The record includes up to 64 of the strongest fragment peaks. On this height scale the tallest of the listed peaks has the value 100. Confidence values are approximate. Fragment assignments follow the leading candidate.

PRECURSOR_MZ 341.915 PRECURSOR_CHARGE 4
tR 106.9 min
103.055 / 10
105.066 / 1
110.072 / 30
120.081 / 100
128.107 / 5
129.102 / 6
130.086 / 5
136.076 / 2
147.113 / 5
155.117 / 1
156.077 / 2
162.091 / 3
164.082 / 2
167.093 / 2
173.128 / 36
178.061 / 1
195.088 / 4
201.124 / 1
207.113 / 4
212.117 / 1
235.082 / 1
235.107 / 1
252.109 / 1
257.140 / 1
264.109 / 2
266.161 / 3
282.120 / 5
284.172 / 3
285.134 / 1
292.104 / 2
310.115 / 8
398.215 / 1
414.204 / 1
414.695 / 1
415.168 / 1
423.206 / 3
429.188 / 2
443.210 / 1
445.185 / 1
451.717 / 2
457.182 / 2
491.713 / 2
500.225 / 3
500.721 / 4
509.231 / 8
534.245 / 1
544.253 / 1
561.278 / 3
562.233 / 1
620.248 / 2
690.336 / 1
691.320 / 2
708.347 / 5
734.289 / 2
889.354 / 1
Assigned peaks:
| m/z | ion |
|---|---|
| 147.113 | y1+ +K |
| 284.172 | y2+ +H |
| 398.215 | y3+ +N |
| 561.278 | y4+ +Y |
| 708.347 | y5+ +F |
| 423.206 | y6++ +H |
| 451.717 | y7++ +G |
| 509.231 | y8++ +N(deam) |
| 235.107 | b2+ +FS |
| 129.102 | y1-H2O+ |
| 130.086 | y1-NH3+ |
| 266.161 | y2-H2O+ |
| 544.253 | y4-NH3+ |
| 691.320 | y5-NH3+ |
| 414.695 | y6-NH3++ |
| 500.721 | y8-NH3++ |
| 207.113 | a2+ |
| 167.093 | internal GH-CO |
| 173.128 | internal SI-CO |
| 195.088 | internal GH |
| 201.124 | internal SI |
| 252.109 | internal NH |
| 257.140 | internal HF-CO |
| 285.134 | internal HF |
| 310.115 | internal N(deam)GH |
| 457.182 | internal N(deam)GHF |
| 110.072 | imm H |
| 120.081 | imm F |
| 136.076 | imm Y |
Best candidate: FSIN(deam)GHFYNHK
Estimated confidence: 99%
PTMs: deamidation on N4
Formula: C64H85N17O17
Calculated mass: 1363.6309 Da
Observed mass: 1363.631 Da

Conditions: The specimen is from Homo sapiens. The sample: material: formalin-fixed paraffin-embedded tumor tissue; clinical group: diffuse large B-cell lymphoma; mixed: patient tumor and super-SILAC cell line standard; extract: tryptic peptides, strong anion exchange fractionation. Protease for the digest: trypsin. Fragment ions were generated by HCD.